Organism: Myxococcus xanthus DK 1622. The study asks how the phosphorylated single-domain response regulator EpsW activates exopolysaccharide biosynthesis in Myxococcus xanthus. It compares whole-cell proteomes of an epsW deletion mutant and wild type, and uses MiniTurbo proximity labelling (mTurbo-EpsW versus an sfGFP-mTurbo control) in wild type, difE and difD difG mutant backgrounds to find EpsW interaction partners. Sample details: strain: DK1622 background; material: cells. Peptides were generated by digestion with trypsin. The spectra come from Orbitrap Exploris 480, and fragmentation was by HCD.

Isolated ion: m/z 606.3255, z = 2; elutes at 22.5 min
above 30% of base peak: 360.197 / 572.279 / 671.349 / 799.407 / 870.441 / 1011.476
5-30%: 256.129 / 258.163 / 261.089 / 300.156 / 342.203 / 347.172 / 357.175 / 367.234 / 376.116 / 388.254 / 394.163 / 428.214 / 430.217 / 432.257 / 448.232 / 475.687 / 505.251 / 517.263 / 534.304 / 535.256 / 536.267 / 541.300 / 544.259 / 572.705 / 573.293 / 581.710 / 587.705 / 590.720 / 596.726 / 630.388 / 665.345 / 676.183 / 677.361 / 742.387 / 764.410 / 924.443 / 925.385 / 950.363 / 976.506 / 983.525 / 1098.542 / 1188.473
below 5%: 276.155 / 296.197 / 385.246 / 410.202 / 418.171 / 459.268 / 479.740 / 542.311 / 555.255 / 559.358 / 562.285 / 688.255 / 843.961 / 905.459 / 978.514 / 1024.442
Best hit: LDLAGAVPDANR
Chance of being right: 99%
PTMs: none
Calculated mass: 1210.6306 Da
Share of listed intensity explained: 47%
Neutral mass: 1210.636 Da
Residues the ladder does not order: P8-D9, A10-R12
Matched peaks:
m/z 360.197: y3
m/z 572.279: y5
m/z 671.349: y6
m/z 742.387: y7
m/z 799.407: y8
m/z 870.441: y9
m/z 983.525: y10
m/z 1098.542: y11
m/z 342.203: b3
m/z 541.300: b6
m/z 555.255: y5-NH3
m/z 300.156: int DLA
m/z 357.175: int DLAG